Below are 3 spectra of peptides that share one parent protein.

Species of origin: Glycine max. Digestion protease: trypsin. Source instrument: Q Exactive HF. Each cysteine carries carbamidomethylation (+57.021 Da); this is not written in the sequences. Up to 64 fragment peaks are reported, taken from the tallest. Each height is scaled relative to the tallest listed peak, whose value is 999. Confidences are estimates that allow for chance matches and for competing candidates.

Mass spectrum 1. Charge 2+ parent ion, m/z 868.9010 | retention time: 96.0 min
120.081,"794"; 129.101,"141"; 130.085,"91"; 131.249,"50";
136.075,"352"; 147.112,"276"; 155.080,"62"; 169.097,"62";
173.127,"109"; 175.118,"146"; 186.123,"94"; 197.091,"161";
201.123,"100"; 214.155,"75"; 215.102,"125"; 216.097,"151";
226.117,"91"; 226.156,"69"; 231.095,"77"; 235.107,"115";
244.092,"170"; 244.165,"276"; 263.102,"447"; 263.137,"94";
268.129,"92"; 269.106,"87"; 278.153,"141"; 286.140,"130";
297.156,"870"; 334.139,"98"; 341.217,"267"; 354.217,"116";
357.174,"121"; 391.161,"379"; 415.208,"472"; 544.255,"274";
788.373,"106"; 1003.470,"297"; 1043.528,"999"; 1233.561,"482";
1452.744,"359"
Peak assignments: 120.081 (imm F), 129.101 (y1-H2O), 130.085 (y1-NH3), 147.112 (y1), 216.097 (int SQ), 235.107 (a2), 244.092 (int DAG), 263.102 (b2), 269.106 (int HM), 278.153 (y2), 334.139 (b3), 357.174 (int DAGL), 391.161 (b4), 415.208 (y3), 544.255 (y4), 788.373 (y6), 1003.470 (y8), 1233.561 (y10)
Top candidate: FDAGLTESQMIEHMK
Reliability: 0.99

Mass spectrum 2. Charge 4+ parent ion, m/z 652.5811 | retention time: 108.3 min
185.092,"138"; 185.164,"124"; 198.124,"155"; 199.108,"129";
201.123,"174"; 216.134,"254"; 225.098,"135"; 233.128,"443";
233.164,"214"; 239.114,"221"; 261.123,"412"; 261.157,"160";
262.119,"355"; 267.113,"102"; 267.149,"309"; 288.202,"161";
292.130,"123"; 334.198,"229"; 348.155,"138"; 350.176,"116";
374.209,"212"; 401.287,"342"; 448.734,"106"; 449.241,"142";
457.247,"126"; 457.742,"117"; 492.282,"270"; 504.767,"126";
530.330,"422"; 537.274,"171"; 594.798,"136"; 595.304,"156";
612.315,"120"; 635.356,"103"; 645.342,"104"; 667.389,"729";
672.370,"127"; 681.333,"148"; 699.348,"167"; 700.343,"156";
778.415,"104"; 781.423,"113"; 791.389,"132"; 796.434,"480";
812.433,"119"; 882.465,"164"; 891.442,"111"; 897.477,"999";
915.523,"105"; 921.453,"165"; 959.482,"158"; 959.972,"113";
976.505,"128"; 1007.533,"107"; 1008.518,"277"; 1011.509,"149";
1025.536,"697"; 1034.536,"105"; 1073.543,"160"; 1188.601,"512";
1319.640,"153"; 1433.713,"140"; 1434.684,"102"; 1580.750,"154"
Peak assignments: 185.092 (int SP), 198.124 (b2-H2O), 199.108 (b2-NH3), 201.123 (int SI), 216.134 (b2), 225.098 (int HS), 233.128 (int PY-CO), 239.114 (int TH), 261.123 (int PY), 262.119 (int FN), 288.202 (y2), 292.130 (int YQ), 334.198 (y5^2), 348.155 (int SPY), 374.209 (int PYL), 401.287 (y3), 448.734 (b8-H2O^2), 449.241 (y7^2), 457.742 (b8^2), 530.330 (y4), 594.798 (y9^2), 595.304 (y9^2 isotope), 612.315 (int PYLTH), 667.389 (y5), 672.370 (b6-H2O), 699.348 (int PYLTHS), 778.415 (y6-H2O), 796.434 (y6), 897.477 (y7), 1007.533 (y8-H2O), 1008.518 (y8-NH3), 1025.536 (y8), 1188.601 (y9), 1319.640 (y10), 1580.750 (y12)
Top candidate: KSPYLTHSIFNMYQTEHELLR
Reliability: 0.99
Probably mixed in: FFETFAAPFTK [z=2] - 492.282 (y4), 781.423 (y7), 882.465 (y8), 1011.509 (y9)

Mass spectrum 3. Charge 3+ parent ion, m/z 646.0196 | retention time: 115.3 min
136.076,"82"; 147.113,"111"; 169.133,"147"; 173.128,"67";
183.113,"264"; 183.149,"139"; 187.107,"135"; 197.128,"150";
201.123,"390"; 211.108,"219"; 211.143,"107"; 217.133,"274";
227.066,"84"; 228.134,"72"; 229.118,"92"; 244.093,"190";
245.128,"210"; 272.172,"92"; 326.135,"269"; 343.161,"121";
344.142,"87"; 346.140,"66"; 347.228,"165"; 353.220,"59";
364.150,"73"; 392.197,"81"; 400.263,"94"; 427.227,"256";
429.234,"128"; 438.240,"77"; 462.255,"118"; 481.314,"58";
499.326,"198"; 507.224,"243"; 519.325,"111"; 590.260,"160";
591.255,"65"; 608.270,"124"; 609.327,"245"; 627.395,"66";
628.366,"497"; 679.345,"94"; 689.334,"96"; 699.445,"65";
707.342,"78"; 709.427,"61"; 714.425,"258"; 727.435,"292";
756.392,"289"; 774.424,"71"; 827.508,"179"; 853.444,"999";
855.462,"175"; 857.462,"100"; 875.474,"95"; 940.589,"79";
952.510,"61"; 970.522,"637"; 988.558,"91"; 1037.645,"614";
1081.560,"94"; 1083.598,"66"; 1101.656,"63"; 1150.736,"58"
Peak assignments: 147.113 (y1), 343.161 (int VQD), 346.140 (int FDT-H2O), 347.228 (y3), 364.150 (int FDT), 392.197 (int PFF), 427.227 (y7^2), 429.234 (int TVEV), 462.255 (y4), 481.314 (b5-H2O), 499.326 (b5), 507.224 (int PFFD), 608.270 (int PFFDT), 609.327 (y5), 628.366 (b6), 707.342 (int PFFDTV), 709.427 (b7-H2O), 727.435 (b7), 756.392 (y6), 853.444 (y7), 952.510 (b9-H2O), 970.522 (b9), 1081.560 (y9), 1083.598 (b10)
Top candidate: KLGTVEVQDLPFFDTVK
Reliability: 0.99
Probably mixed in: EVDVPVVGGHAGVTILPLLSQVKPR [z=4] - 229.118 (b2), 272.172 (y2), 627.395 (y5), 714.425 (y6), 827.508 (y7), 940.589 (y8), 1037.645 (y9), 1150.736 (y10)

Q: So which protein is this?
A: Glycine cleavage system P protein (LOC100777528, I1MXB1).

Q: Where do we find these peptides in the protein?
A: FDAGLTESQMIEHMK (142-156), KLGTVEVQDLPFFDTVK (461-477), KSPYLTHSIFNMYQTEHELLR (553-573).

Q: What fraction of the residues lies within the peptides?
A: The covered part amounts to 53 of 1056 residues (5%).